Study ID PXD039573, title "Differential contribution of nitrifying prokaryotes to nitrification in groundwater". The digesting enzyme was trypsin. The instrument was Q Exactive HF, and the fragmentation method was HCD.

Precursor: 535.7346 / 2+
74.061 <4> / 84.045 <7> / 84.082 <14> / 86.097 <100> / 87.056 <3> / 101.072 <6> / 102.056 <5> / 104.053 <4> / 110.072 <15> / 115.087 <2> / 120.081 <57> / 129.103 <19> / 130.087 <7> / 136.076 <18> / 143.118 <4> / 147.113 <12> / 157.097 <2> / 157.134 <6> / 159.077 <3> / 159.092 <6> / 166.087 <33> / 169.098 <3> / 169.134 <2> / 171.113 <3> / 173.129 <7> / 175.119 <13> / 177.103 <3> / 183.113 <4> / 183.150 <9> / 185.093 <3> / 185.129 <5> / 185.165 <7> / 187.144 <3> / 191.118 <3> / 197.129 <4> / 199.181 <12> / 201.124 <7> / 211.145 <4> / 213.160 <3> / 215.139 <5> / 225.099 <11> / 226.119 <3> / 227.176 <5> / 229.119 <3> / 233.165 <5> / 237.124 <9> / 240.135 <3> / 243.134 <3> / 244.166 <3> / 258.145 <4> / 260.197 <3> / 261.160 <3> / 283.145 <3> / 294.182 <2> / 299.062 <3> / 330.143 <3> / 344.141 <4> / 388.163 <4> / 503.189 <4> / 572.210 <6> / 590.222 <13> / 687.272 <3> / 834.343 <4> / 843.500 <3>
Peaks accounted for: 110.072 immonium H, 120.081 immonium F, 136.076 immonium Y, 166.087 y1, 225.099 b2, 237.124 y2, 344.141 b6++, 388.163 b3, 503.189 b4, 572.210 b5-H2O, 590.222 b5, 687.272 b6, 834.343 b7
Leading candidate: SHYDSPFAF, probability 99%
Modifications: none; Formula: C51H63N11O15; Mass error: +3.9 ppm; Explained intensity: 34%; Order not fixed by the main ion series: S1-H2